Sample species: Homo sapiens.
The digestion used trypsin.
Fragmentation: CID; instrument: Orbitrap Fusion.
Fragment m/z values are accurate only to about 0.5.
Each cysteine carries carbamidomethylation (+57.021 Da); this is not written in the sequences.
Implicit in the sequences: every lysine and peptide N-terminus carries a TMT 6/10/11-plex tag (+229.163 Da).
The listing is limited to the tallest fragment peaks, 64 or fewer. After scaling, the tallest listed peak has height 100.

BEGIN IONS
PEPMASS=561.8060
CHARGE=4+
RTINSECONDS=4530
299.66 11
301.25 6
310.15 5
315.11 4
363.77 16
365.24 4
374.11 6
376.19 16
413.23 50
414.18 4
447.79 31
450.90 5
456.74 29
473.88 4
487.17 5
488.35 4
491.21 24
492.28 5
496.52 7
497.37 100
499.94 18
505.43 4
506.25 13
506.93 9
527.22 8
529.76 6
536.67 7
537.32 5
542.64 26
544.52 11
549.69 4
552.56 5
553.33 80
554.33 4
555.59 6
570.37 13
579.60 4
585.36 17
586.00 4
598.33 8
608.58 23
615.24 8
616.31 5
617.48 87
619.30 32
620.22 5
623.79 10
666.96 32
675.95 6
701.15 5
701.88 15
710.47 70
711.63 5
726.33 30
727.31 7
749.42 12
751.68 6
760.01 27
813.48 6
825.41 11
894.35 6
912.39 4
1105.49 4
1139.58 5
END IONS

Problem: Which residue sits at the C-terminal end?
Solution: It is lysine (K).

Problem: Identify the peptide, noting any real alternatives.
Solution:
1. APEAQVSVQPNFQQDK - 99%

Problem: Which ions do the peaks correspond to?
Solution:
  497.37 b8-H2O++
  617.48 y8++
  553.33 y7++
  710.47 y10++
  413.23 b6++
  619.30 y3
  666.96 y9++
  447.79 y5++
  726.33 b5
  456.74 b7++
  760.01 y11++
  491.21 y2
  376.19 y1
  506.25 b8++
  570.37 b9++
  749.42 b12++
  825.41 b6
  299.66 b4++
  598.33 b4
  527.22 b3
  727.31 b5 M+1
  675.95 b11++
  813.48 b13++
  374.11 y4++
  1139.58 b9
  620.22 y3 M+1
  310.15 y3++
  492.28 y2 M+1
  1105.49 y7
  912.39 b7